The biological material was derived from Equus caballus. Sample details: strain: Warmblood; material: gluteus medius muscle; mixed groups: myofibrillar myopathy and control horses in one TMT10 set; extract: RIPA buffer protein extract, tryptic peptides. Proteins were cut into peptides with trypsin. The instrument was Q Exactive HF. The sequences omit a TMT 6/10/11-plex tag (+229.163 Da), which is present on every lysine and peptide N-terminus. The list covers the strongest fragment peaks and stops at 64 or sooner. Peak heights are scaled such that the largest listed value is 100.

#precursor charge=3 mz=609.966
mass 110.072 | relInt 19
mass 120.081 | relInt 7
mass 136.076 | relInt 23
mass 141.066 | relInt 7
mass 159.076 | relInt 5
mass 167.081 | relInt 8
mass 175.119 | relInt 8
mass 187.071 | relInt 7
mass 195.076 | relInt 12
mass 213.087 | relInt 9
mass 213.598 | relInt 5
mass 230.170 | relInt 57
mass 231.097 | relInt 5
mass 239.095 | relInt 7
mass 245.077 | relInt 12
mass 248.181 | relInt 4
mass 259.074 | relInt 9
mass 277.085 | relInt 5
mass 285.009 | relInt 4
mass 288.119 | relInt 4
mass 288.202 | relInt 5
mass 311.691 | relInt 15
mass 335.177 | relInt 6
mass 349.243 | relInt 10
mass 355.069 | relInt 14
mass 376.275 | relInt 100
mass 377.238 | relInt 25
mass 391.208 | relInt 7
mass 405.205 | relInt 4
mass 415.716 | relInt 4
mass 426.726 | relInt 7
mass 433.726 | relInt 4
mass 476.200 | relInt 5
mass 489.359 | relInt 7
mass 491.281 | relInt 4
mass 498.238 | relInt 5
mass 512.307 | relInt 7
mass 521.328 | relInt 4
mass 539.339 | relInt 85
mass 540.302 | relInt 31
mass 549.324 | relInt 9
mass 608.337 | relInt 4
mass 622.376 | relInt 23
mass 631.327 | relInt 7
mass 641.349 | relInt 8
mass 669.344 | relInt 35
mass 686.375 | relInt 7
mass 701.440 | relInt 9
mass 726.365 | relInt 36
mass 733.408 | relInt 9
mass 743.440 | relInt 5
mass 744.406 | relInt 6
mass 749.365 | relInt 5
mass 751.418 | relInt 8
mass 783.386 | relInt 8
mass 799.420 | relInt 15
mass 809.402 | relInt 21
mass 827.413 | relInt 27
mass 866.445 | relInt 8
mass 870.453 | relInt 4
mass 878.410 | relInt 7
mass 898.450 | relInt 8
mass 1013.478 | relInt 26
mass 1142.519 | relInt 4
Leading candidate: FYEGTADEM(ox)YK [99%]
Formula: C77[13C]8H124N14[15N]2O26S; Monoisotopic mass: 1826.8802 Da; Bond coverage: 10 of 10; Species: Equus caballus; Observed mass: 1826.876 Da; Stretches of unproven order: none
Matched peaks: imm F (120.081), imm Y (136.076), internal-GT-H2O (141.066), internal-GT (159.076), internal-EG (187.071), tag ion (230.170), internal-DE (245.077), internal-EM(ox)-H2O (259.074), internal-EM(ox) (277.085), internal-EGT (288.119), y3-NH3^2+ (335.177), a1 (349.243), y1 (376.275), b1 (377.238), a2 (512.307), y2-H2O (521.328), y2 (539.339), b2 (540.302), y3-CH4SO (622.376), a3 (641.349), b3 (669.344), y3 (686.375), b4 (726.365), y4-CH4SO (751.418), a5 (799.420), b5-H2O (809.402), b5 (827.413), y5-CH4SO (866.445), a6 (870.453), b6 (898.450), b7 (1013.478), b8 (1142.519)